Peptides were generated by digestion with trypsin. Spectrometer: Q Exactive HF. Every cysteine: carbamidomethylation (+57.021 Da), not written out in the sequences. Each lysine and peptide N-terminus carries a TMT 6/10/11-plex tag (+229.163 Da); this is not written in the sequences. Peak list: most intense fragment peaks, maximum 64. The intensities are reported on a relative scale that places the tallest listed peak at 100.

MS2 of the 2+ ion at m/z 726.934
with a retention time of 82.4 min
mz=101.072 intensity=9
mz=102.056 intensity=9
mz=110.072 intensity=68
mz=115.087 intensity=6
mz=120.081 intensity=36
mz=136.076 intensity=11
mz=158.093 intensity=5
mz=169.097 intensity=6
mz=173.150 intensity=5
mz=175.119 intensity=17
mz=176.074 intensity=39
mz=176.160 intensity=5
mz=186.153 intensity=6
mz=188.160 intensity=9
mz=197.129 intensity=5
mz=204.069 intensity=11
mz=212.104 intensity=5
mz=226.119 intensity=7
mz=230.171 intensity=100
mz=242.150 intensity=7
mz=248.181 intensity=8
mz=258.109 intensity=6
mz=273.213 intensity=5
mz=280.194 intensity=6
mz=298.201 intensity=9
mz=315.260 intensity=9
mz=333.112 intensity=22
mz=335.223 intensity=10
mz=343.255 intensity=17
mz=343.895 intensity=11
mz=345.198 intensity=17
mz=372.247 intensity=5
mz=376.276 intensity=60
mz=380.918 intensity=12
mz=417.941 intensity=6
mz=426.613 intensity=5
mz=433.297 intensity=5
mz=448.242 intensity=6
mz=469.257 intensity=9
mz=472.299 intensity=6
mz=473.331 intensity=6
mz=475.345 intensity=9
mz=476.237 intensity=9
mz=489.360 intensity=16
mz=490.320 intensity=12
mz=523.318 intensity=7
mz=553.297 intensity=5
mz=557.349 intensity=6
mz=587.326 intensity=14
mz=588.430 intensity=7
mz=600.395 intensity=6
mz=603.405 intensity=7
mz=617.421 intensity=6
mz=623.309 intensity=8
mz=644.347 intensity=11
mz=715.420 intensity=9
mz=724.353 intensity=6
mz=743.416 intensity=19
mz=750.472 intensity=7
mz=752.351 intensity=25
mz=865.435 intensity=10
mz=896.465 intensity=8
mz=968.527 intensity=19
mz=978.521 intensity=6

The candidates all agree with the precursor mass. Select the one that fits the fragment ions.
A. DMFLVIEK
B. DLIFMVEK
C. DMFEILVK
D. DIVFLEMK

Select C (DMFEILVK). The counts of b and y ions that match are 4 for A, 2 for B, 9 for C and 3 for D.

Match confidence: 99%
Peaks accounted for: 376.276 [y1] | 475.345 [y2] | 588.430 [y3] | 345.198 [b1] | 476.237 [b2] | 623.309 [b3] | 752.351 [b4] | 865.435 [b5] | 978.521 [b6] | 448.242 [a2] | 724.353 [a4] | 102.056 [Imm-E] | 120.081 [Imm-F] | 230.171 [whole tag]